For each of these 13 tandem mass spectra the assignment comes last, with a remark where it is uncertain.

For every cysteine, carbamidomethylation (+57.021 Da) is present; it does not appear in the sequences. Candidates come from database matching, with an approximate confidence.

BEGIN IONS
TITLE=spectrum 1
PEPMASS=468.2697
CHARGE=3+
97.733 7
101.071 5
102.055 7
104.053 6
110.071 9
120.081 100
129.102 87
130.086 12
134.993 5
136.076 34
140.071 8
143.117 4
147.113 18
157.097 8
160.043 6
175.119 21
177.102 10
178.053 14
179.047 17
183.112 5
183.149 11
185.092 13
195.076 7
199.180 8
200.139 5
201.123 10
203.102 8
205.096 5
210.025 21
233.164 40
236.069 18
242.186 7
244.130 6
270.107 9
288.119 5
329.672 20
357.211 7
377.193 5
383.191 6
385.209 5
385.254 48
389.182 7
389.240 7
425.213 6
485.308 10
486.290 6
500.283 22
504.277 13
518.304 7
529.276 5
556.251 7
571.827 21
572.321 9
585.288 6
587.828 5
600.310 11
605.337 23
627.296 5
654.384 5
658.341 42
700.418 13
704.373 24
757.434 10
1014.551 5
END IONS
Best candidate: FIKDLKPGDLEK, 0.90
Modified residues: none | Chemical formula: C65H107N15O19 | Intensity explained: 45% | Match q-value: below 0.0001 | Order taken from the database: F1-I2, K3-D4, L5-K6, P7-D9, L10-E11
Marked peaks: Imm-F 120.081, y1-18 129.102, y6 658.341, a2 233.164, y10^2+ 571.827, y6^2+ 329.672, y1 147.113, b4 504.277, y1-17 130.086, internal-KDLK 485.308, internal-PGD 270.107, y3 389.240, internal-IKD 357.211, Imm-E 102.055, b4-17^2+ 244.130, internal-PGDL 383.191, y7-17^2+ 385.209, b9 1014.551

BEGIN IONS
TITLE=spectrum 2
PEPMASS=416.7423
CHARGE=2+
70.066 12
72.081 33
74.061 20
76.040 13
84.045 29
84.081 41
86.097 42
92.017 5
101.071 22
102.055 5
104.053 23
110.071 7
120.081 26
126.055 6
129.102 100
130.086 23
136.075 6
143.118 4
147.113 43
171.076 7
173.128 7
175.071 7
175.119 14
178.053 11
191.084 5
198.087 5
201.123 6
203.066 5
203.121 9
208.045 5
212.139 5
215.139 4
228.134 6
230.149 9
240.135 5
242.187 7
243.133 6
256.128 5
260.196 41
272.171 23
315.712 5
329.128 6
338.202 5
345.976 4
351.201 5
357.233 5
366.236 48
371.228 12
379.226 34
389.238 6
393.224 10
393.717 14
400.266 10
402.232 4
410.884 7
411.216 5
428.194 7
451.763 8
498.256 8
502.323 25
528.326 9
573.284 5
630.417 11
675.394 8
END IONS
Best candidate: LKDSELK, 0.35; alternatively KLDSELK, 0.20; alternatively VGSSLEIK, 0.15; alternatively something unlisted, 0.30
Marked peaks (first sequence): y1-18 129.102, y1 147.113, Imm-L/I 86.097, Imm-K-17 84.081, y2 260.196, Imm-E-18 84.045, y1-17 130.086, y3-18 371.228, b2 242.187, y3 389.238, b5 573.284, y6-18^2+ 351.201, Imm-E 102.055

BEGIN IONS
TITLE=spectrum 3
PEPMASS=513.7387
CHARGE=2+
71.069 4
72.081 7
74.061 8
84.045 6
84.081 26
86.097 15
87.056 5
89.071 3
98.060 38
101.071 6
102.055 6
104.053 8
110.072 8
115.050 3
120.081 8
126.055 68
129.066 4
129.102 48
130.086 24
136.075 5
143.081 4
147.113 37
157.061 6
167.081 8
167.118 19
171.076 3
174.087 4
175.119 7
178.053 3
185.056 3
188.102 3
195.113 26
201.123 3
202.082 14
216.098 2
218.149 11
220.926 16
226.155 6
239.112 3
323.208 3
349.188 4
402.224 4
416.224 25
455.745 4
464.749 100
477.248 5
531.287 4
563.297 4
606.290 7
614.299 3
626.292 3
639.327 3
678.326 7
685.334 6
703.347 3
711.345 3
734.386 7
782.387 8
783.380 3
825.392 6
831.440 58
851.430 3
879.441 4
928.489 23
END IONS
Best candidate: SNFDEMRK, 0.90
Modified residues: none | Chemical formula: C42H67N13O15S | Intensity explained: 26% | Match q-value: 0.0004 | Order taken from the database: S1-N2, E5-R7
Marked peaks: y1-18 129.102, y1 147.113, Imm-K-17 84.081, y1-17 130.086, b2 202.082, Imm-M 104.053, Imm-F 120.081, y5 678.326, Imm-E-18 84.045, Imm-E 102.055, y6 825.392, Imm-N 87.056, a2 174.087, y4 563.297, b2-17 185.056

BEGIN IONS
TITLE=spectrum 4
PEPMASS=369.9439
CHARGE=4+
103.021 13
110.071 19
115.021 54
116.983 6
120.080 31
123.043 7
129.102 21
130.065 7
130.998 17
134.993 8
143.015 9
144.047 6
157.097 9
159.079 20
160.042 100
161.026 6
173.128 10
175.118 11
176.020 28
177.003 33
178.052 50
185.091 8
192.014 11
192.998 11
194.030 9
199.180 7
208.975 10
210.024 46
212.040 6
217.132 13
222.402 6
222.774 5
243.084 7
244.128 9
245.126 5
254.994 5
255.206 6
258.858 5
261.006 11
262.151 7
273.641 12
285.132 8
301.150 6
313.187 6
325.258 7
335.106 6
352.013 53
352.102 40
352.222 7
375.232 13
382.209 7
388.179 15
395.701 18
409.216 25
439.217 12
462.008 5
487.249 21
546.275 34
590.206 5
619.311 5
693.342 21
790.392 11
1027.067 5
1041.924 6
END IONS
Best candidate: DKSGVLSPFHFSR, 0.99
Modified residues: none | Chemical formula: C67H101N19O19 | Intensity explained: 25% | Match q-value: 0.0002 | Order taken from the database: D1-K2, S3-G4
Marked peaks: y4 546.275, Imm-F 120.080, y3 409.216, b5 487.249, y5 693.342, Imm-H 110.071, y6^2+ 395.701, b4 388.179, y7^2+ 439.217, y4^2+ 273.641, y1 175.118, y6 790.392, b2 244.128, y2 262.151, y2-17 245.126

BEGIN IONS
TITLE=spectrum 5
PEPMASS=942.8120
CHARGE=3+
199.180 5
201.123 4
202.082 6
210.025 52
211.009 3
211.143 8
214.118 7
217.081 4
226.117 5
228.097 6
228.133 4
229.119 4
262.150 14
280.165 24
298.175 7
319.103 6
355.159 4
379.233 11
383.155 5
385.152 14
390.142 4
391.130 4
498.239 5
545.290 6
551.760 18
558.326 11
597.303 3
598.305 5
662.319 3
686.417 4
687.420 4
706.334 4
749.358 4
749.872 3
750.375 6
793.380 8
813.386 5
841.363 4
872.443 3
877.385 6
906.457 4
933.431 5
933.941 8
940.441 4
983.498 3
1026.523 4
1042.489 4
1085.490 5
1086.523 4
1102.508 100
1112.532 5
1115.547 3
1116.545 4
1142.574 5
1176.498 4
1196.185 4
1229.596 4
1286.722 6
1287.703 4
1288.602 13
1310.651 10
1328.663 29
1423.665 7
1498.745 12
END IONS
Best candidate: NVGLDDSAKELSVPISVPQGNVETDSR, 0.90
Modified residues: none | Chemical formula: C118H196N34O46 | Intensity explained: 52% | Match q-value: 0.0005 | Order taken from the database: N1-V2, G3-L11, P14-I15, S16-V17, P18-N21, V22-D25, S26-R27
Marked peaks: y10 1102.508, b13 1328.663, internal-PIS-18 280.165, y10^2+ 551.760, y2 262.150, y12 1288.602, y14 1498.745, b13-18 1310.651, internal-PI 211.143, b2 214.118, internal-PIS 298.175, y14^2+ isotope 750.375, internal-PQ 226.117, y10-17 1085.490, b11 1142.574, b12 1229.596, internal-TD 217.081, internal-LS 201.123, y6 706.334, internal-LD 229.119, y14^2+ 749.872

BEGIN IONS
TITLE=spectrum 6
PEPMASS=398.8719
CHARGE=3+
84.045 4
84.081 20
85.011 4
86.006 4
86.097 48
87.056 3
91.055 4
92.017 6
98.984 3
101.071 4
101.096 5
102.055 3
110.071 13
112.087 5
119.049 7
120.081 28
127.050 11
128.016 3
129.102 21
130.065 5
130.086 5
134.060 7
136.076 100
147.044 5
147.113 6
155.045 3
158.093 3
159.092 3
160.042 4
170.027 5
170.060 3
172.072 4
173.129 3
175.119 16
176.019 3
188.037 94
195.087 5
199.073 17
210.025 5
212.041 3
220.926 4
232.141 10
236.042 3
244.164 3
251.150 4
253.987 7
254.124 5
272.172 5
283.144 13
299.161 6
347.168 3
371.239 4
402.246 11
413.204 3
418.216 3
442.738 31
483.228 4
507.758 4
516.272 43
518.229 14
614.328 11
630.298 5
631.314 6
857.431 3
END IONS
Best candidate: YFNRPDVQR, 0.98
Modified residues: none | Chemical formula: C53H79N17O15 | Intensity explained: 40% | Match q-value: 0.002 | Order taken from the database: N3-R4, P5-D6, V7-Q8
Marked peaks: Imm-Y 136.076, y8^2+ 516.272, y7^2+ 442.738, Imm-F 120.081, y1 175.119, a2 283.144, y5 614.328, y3 402.246, Imm-R-17 112.087, Imm-Q-17 84.045, y8-17^2+ 507.758, internal-NRPD 483.228, Imm-Q 101.071, Imm-N 87.056, y1-17 158.093

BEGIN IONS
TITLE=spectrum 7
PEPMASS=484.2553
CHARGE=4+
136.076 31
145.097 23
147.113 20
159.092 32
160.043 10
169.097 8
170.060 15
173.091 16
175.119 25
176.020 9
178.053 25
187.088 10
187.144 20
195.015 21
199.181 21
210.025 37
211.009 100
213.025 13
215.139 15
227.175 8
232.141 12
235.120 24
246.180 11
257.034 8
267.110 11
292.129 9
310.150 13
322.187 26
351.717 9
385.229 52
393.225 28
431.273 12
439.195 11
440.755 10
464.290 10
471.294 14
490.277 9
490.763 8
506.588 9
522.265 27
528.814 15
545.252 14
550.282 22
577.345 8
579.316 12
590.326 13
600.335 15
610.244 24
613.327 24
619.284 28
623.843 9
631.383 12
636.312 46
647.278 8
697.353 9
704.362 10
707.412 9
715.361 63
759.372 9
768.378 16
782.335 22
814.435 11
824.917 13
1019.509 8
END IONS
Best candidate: ATILECVKDSDASIQKR, 0.90
Modified residues: only the fixed ones | Chemical formula: C80H140N24O29S | Intensity explained: 14% | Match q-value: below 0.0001 | Order taken from the database: A1-T2, E5-C6, V7-K8, D9-D11, S13-I14, Q15-K16
Marked peaks: y1 175.119, a2 145.097, y14^3+ 550.282, b2 173.091, y13^2+ 768.378, y14^2+ 824.917, y3 431.273, y5 631.383, y11^2+ 623.843, y13-18^2+ 759.372, y6^2+ 351.717, y9 1019.509

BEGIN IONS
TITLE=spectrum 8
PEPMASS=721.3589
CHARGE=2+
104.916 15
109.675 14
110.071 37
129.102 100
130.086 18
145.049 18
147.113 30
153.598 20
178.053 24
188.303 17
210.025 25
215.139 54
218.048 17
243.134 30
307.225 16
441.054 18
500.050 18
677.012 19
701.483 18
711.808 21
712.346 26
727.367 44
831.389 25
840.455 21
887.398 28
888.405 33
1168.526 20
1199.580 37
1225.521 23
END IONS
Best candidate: ELACQIHDEAKK, 0.90
Modified residues: only the fixed ones | Chemical formula: C60H100N18O21S | Intensity explained: 51% | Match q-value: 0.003 | Order taken from the database: E1-L2, A3-Q5, H7-K11
Marked peaks: y1-18 129.102, a2 215.139, y6 727.367, Imm-H 110.071, y10 1199.580, y1 147.113, b2 243.134, parent-18^2+ 712.346, y7 840.455, y1-17 130.086

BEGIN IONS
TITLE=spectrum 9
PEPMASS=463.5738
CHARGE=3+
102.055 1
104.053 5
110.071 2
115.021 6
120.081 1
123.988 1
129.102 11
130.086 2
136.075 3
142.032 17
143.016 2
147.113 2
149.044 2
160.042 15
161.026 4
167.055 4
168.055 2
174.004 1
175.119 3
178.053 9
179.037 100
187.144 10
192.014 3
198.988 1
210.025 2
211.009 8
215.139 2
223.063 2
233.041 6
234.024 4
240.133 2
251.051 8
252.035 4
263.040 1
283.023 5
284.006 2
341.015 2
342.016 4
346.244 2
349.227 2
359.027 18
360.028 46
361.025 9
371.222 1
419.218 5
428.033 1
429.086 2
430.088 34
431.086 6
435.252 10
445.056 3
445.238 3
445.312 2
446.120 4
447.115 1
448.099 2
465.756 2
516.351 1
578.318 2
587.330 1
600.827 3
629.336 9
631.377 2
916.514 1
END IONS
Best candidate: MGGNVITEQQRR, 0.90
Modified residues: none | Chemical formula: C55H97N21O19S | Intensity explained: 5% | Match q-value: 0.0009 | Order taken from the database: G3-V5, I6-E8, Q9-R11
Marked peaks: y11^2+ 629.336, Imm-M 104.053, y1 175.119, y10^2+ 600.827, y7^2+ 465.756, y4 587.330, Imm-E 102.055

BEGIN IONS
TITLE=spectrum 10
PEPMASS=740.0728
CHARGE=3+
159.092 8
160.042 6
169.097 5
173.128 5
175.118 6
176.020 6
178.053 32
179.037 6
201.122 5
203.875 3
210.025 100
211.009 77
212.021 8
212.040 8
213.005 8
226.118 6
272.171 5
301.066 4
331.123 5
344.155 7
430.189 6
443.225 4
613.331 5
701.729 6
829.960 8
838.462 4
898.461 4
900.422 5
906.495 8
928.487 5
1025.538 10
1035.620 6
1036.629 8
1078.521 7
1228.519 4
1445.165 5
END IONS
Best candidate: DSQVIPIRRPGTPSLNQSPR, 0.90
Modified residues: none | Chemical formula: C94H160N32O30 | Intensity explained: 11% | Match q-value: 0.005 | Order taken from the database: S2-Q3, P6-T12, P13-S18
Marked peaks: y15-17^2+ 829.960, y19^3+ 701.729, b4 430.189, y1 175.118, y2 272.171, b3 331.123, y8 898.461, y15^2+ 838.462

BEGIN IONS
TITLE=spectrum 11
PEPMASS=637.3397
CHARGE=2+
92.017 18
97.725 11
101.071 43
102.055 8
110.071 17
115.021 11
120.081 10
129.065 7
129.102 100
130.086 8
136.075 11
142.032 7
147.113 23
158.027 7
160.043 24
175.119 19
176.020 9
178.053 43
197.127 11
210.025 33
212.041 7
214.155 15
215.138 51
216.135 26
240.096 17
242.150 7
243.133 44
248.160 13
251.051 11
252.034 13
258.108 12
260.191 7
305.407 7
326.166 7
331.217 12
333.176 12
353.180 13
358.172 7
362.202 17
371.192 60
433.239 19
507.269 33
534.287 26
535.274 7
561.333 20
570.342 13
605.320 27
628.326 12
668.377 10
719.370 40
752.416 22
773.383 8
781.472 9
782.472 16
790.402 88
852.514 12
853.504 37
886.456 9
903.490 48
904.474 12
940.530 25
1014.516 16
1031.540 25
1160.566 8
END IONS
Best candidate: IEQLANATANTK, 0.99
Modified residues: none | Chemical formula: C53H92N16O20 | Intensity explained: 59% | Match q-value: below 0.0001 | Order taken from the database: I1-E2
Marked peaks: y1-18 129.102, y8 790.402, b3 371.192, a2 215.138, y9 903.490, b2 243.133, Imm-Q 101.071, y7 719.370, y10-18^2+ 507.269, y6 605.320, y5 534.287, y10 1031.540, y1 147.113, y4 433.239, internal-EQ-18 240.096, y3 362.202, y10-17 1014.516, internal-QL-28 214.155, b3-18 353.180, y2 248.160, internal-EQ 258.108, y9-17 886.456, y1-17 130.086, y8-17 773.383, Imm-E 102.055, internal-QL 242.150, internal-ANAT 358.172

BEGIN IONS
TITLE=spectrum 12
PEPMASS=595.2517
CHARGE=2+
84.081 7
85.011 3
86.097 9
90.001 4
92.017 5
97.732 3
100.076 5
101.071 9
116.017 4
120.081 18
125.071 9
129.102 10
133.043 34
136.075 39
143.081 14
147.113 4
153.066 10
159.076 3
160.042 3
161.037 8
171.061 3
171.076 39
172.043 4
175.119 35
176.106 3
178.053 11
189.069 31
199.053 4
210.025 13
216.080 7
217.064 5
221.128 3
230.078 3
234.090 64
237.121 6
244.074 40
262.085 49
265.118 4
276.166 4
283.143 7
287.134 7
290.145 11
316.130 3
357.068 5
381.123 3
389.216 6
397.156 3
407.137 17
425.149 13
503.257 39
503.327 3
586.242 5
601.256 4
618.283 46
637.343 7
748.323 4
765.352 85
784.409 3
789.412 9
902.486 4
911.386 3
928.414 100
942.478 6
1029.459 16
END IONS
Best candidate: CTYFDNVDR, 0.99
Modified residues: only the fixed ones | Chemical formula: C50H72N14O18S | Intensity explained: 69% | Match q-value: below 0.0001 | Order taken from the database: none
Marked peaks: y7 928.414, y6 765.352, a2 234.090, b2 262.085, y5 618.283, b2-18 244.074, y4 503.257, Imm-Y 136.075, y1 175.119, a1 133.043, Imm-F 120.081, b3-18 407.137, y8 1029.459, b3 425.149, y2 290.145, internal-TY-28 237.121, y3 389.216, parent-18^2+ 586.242, y6-17 748.323, internal-TY 265.118, y5-17 601.256, y7-17 911.386, internal-DN 230.078, a3 397.156

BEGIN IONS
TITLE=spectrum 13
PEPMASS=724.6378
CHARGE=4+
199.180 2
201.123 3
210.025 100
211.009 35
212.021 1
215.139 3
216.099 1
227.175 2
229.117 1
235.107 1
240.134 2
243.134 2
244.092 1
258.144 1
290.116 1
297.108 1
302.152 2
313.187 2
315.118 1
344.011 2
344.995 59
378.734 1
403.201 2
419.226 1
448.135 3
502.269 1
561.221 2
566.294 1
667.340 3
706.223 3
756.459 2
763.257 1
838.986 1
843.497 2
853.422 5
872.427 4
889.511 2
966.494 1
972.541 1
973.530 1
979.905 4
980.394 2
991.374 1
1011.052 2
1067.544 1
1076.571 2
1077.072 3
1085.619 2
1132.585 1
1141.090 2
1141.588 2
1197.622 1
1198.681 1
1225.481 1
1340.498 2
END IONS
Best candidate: VTGMLLEMDQTEVLHLLESPEALKAK, 0.90
Modified residues: none | Chemical formula: C127H215N31O41S2 | Intensity explained: 11% | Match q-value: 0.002 | Order taken from the database: V1-T2, M4-L5, D9-Q10, E12-L16, P20-K26
Marked peaks: y19^2+ isotope 1077.072, b2 201.123, y20^2+ isotope 1141.588, b3-18 240.134, y16^2+ 889.511, y19^2+ 1076.571, y7 756.459, y10 1085.619, y8 843.497, y18^2+ 1011.052, y20^2+ 1141.090, y15^2+ 838.986, b3 258.144, y7^2+ 378.734, y9 972.541, y21^2+ 1197.622, y20-17^2+ 1132.585, b5 502.269

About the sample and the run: The sample under study is from Arabidopsis thaliana. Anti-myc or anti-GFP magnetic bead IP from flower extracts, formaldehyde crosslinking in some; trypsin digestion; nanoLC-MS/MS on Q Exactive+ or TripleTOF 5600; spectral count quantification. Proteins were digested with trypsin.